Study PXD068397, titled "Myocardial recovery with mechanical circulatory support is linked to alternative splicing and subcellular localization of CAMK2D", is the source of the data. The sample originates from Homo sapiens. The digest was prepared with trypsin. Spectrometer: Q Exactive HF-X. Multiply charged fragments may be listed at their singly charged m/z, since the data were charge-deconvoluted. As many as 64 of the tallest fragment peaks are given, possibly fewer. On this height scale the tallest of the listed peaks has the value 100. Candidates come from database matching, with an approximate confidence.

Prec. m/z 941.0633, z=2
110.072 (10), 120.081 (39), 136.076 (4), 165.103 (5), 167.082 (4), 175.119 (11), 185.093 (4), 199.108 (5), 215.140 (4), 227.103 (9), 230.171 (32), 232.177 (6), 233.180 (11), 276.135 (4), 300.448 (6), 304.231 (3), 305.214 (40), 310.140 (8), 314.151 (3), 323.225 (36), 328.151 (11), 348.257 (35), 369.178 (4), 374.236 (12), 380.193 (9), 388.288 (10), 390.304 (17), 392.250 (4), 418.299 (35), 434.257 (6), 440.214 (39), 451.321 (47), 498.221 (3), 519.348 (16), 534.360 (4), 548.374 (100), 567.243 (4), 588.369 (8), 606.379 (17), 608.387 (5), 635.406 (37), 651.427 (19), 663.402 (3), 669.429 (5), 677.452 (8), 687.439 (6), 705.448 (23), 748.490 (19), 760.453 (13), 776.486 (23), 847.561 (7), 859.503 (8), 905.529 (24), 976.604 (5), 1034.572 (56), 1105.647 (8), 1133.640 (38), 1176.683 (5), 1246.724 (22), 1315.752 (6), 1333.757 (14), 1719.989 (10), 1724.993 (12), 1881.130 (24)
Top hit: (tmtpro)-LTSVAEEVLSPK(tmtpro)
Confidence in the match: high
Alternative assignments: none
Formula: C72[13C]14H147N15[15N]4O26 | Theoretical neutral mass: 1880.1116 Da | Precursor error: +0.3 ppm | Backbone bonds with an ion: 11 of 11 | Protein: Titin (TTN, Q8WZ42) | Protein's organism: Homo sapiens | Peptide ends: one end was not made by the enzyme | Order not shown by the fragments: none
Annotation: y1 451.321, y2 548.374, y3 635.406, y4 748.490, y5 847.561, y6 976.604, y7 1105.647, y8 1176.683, b1 418.299, b2 519.348, b3 606.379, b4 705.448, b5 776.486, b6 905.529, b7 1034.572, b8 1133.640, b9 1246.724, b10 1333.757, b3-H2O 588.369, b4-H2O 687.439, b10-H2O 1315.752, a1 390.304, a4 677.452, precursor 1881.130, int(SP-H2O) 167.082, int(SP) 185.093, whole tag 305.214